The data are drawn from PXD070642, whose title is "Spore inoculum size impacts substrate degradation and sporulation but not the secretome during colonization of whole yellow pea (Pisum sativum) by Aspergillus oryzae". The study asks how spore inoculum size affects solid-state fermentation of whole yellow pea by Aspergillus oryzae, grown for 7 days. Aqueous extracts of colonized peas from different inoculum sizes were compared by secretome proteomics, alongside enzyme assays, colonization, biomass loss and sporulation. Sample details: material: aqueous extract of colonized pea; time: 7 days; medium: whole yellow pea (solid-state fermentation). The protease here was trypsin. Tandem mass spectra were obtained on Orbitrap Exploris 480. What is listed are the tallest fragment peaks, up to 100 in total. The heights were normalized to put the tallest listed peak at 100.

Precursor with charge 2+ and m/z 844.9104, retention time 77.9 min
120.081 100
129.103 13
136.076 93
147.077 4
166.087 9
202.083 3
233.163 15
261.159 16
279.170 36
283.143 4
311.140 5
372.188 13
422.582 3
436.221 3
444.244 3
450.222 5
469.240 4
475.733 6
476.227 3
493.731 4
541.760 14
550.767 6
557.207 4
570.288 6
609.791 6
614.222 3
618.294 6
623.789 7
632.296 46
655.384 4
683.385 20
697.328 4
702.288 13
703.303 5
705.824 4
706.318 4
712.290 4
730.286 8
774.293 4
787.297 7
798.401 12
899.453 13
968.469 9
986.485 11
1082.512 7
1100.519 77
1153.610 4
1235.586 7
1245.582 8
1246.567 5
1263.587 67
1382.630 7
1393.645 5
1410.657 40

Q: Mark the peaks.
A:
* 166.09 = y1 +F
* 279.17 = y2 +L
* 372.19 = b4
* 469.24 = b5 +P
* 570.29 = b6 +T
* 683.39 = b7 +I
* 798.40 = b8 +D
* 899.45 = b9 +T
* 450.22 = b9++
* 986.49 = b10 +S
* 1100.52 = b11 +N
* 550.77 = b11++
* 1263.59 = b12 +Y
* 632.30 = b12++
* 1410.66 = b13 +F
* 705.82 = b13++
* 261.16 = y2-H2O
* 283.14 = b3-H2O
* 968.47 = b10-H2O
* 1082.51 = b11-H2O
* 541.76 = b11-H2O++
* 1245.58 = b12-H2O
* 1246.57 = b12-NH3
* 623.79 = b12-NH3++
* 1393.65 = b13-NH3
* 697.33 = b13-NH3++
* 1235.59 = a12
* 202.08 = int(SN)
* 311.14 = int(YF)
* 120.08 = Imm-F
* 136.08 = Imm-Y

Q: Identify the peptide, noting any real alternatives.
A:
#1 KGDAPTIDTSNYFLF [0.99]

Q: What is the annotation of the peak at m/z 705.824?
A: The ion at m/z 705.824 is b13++, corresponding to the first 13 residues (KGDAPTIDTSNYF), charge 2+.

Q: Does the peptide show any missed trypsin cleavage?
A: 1 altogether: after K1.